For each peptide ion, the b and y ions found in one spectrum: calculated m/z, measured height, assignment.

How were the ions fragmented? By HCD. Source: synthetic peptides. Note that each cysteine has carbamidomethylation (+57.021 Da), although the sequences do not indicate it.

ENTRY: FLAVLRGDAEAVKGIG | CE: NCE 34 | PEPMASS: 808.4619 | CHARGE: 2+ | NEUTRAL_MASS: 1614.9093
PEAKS
peak 189.123 / 500 (y2)
peak 246.145 / 100 (y3)
peak 261.160 / 2500 (b2)
peak 332.197 / 1600 (b3)
peak 374.240 / 5698 (y4)
peak 431.265 / 400 (b4)
peak 472.272 / 100 (b9++)
peak 473.308 / 500 (y5)
peak 536.791 / 1200 (y11++)
peak 544.345 / 400 (y6)
peak 572.311 / 900 (b11++)
peak 678.386 / 300 (y14++)
peak 685.893 / 200 (b13++)
peak 700.450 / 600 (b6)
peak 714.404 / 9398 (b14++)
peak 744.425 / 200 (y8)
peak 770.946 / 1500 (b15++)
peak 872.499 / 2199 (b8)
peak 943.536 / 600 (b9)
peak 1072.579 / 5497 (b10)
peak 1143.616 / 8998 (b11)
peak 1185.659 / 300 (y12)
peak 1242.684 / 9999 (b12)
peak 1284.727 / 200 (y13)
peak 1355.764 / 400 (y14)
peak 1370.779 / 1000 (b13)

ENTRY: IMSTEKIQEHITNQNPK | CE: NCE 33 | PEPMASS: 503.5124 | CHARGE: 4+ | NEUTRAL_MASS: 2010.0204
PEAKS
peak 147.113 / 1300 (y1)
peak 244.166 / 6498 (y2)
peak 245.132 / 1600 (b2)
peak 358.208 / 1300 (y3)
peak 441.233 / 700 (y11+++)
peak 476.254 / 2300 (y8++)
peak 483.932 / 300 (y12+++)
peak 486.267 / 800 (y4)
peak 540.775 / 300 (y9++)
peak 560.629 / 2099 (y14+++)
peak 589.639 / 8598 (y15+++)
peak 589.961 / 6498 (b15+++)
peak 599.300 / 300 (b10++)
peak 600.310 / 2500 (y5)
peak 604.805 / 1000 (y10++)
peak 622.312 / 300 (b16+++)
peak 633.319 / 3899 (y16+++)
peak 661.347 / 4099 (y11++)
peak 690.349 / 700 (b6)
peak 701.358 / 9999 (y6)
peak 725.394 / 3501 (y12++)
peak 789.915 / 3000 (y13++)
peak 814.442 / 4499 (y7)
peak 840.439 / 2199 (y14++)
peak 883.955 / 2900 (y15++)
peak 951.501 / 1800 (y8)
peak 1080.543 / 700 (y9)
peak 1208.602 / 400 (y10)

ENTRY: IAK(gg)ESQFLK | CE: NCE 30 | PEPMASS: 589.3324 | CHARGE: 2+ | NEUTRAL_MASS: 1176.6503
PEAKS
peak 147.113 / 3200 (y1)
peak 185.128 / 2500 (b2)
peak 260.197 / 1700 (y2)
peak 386.203 / 100 (b6++)
peak 407.265 / 1600 (y3)
peak 427.266 / 3601 (b3)
peak 459.738 / 200 (b7++)
peak 497.272 / 8197 (y7++)
peak 532.790 / 9999 (y8++)
peak 535.324 / 700 (y4)
peak 556.309 / 700 (b4)
peak 622.356 / 4199 (y5)
peak 643.341 / 200 (b5)
peak 751.398 / 8598 (y6)
peak 771.400 / 500 (b6)
peak 918.468 / 1500 (b7)
peak 993.536 / 6498 (y7)
peak 1031.552 / 600 (b8)
peak 1064.573 / 5000 (y8)

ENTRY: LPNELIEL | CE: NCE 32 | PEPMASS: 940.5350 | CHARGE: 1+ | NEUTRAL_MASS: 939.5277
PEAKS
peak 211.144 / 700 (b2)
peak 325.187 / 800 (b3)
peak 454.230 / 9999 (b4)
peak 567.314 / 6298 (b5)
peak 680.398 / 1899 (b6)
peak 809.440 / 600 (b7)

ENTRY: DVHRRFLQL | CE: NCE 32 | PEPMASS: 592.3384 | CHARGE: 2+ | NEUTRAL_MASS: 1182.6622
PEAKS
peak 462.762 / 1250 (b7++)
peak 485.291 / 625 (y7++)
peak 526.791 / 1250 (b8++)
peak 534.825 / 9999 (y8++)
peak 676.414 / 625 (y5)

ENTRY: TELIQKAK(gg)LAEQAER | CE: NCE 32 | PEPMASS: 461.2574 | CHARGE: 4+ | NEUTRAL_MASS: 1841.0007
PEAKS
peak 175.119 / 3798 (y1)
peak 188.103 / 200 (y3++)
peak 231.098 / 9701 (b2)
peak 304.162 / 2900 (y2)
peak 344.182 / 3501 (b3)
peak 375.199 / 9999 (y3)
peak 457.266 / 700 (b4)
peak 503.257 / 6601 (y4)
peak 529.783 / 300 (y8++)
peak 565.302 / 400 (y9++)
peak 585.324 / 200 (b5)
peak 629.349 / 2500 (y10++)
peak 632.300 / 4699 (y5)
peak 693.378 / 1600 (y11++)
peak 703.337 / 4499 (y6)
peak 749.920 / 1700 (y12++)
peak 784.456 / 500 (b7)
peak 816.421 / 2600 (y7)
peak 1058.559 / 600 (y8)
peak 1129.596 / 1000 (y9)

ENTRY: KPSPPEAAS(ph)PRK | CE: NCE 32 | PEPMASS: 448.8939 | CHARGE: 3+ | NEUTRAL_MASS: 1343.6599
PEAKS
peak 147.113 / 500 (y1)
peak 157.097 / 3999 (b3++)
peak 200.637 / 1700 (y3++)
peak 205.624 / 400 (b4++)
peak 226.155 / 3601 (b2)
peak 254.150 / 1300 (b5++)
peak 313.187 / 700 (b3)
peak 318.671 / 700 (b6++)
peak 354.190 / 400 (b7++)
peak 355.173 / 800 (y6++)
peak 400.267 / 6498 (y3)
peak 410.240 / 9999 (b4)
peak 507.293 / 500 (b5)
peak 516.747 / 6201 (y9++)
peak 567.265 / 700 (y4)
peak 608.790 / 400 (y11++)
peak 636.335 / 6201 (b6)
peak 638.302 / 600 (y5)
peak 707.372 / 2199 (b7)
peak 709.339 / 1899 (y6)
peak 935.435 / 1800 (y8)

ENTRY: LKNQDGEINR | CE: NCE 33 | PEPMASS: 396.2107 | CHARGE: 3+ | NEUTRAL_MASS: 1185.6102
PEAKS
peak 175.119 / 5898 (y1)
peak 242.186 / 1100 (b2)
peak 289.162 / 7201 (y2)
peak 356.229 / 800 (b3)
peak 402.246 / 9999 (y3)
peak 484.288 / 900 (b4)
peak 531.289 / 2600 (y4)
peak 537.270 / 1999 (y9++)
peak 588.310 / 6298 (y5)
peak 703.337 / 2099 (y6)
peak 831.396 / 900 (y7)
peak 945.438 / 1700 (y8)

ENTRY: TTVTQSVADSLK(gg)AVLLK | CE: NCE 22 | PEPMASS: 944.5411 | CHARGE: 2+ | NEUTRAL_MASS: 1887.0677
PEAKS
peak 147.113 / 1400 (y1)
peak 260.197 / 2099 (y2)
peak 373.281 / 5497 (y3)
peak 403.219 / 1600 (b4)
peak 472.349 / 1899 (y4)
peak 531.277 / 1400 (b5)
peak 543.386 / 2400 (y5)
peak 788.415 / 1800 (b8)
peak 793.959 / 3200 (y14++)
peak 843.493 / 1600 (y15++)
peak 898.608 / 1500 (y7)
peak 985.640 / 2500 (y8)
peak 1100.667 / 4899 (y9)
peak 1171.704 / 9999 (y10)
peak 1270.773 / 3000 (y11)
peak 1357.805 / 6000 (y12)
peak 1515.801 / 1899 (b14)

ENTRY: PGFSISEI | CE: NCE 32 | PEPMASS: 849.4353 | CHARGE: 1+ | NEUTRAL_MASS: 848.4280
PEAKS
peak 155.081 / 3457 (b2)
peak 302.150 / 6293 (b3)
peak 348.177 / 617 (y3)
peak 389.182 / 9999 (b4)
peak 502.266 / 2469 (b5)
peak 589.298 / 1605 (b6)
peak 718.341 / 2221 (b7)

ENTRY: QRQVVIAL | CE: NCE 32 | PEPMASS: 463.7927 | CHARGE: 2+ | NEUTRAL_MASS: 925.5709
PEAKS
peak 132.102 / 3501 (y1)
peak 203.139 / 3501 (y2)
peak 256.651 / 1000 (b4++)
peak 285.167 / 300 (b2)
peak 306.185 / 1000 (b5++)
peak 316.223 / 200 (y3)
peak 362.727 / 200 (b6++)
peak 398.245 / 100 (b7++)
peak 413.226 / 700 (b3)
peak 512.294 / 3999 (b4)
peak 611.362 / 9999 (b5)
peak 724.446 / 5497 (b6)
peak 795.484 / 1999 (b7)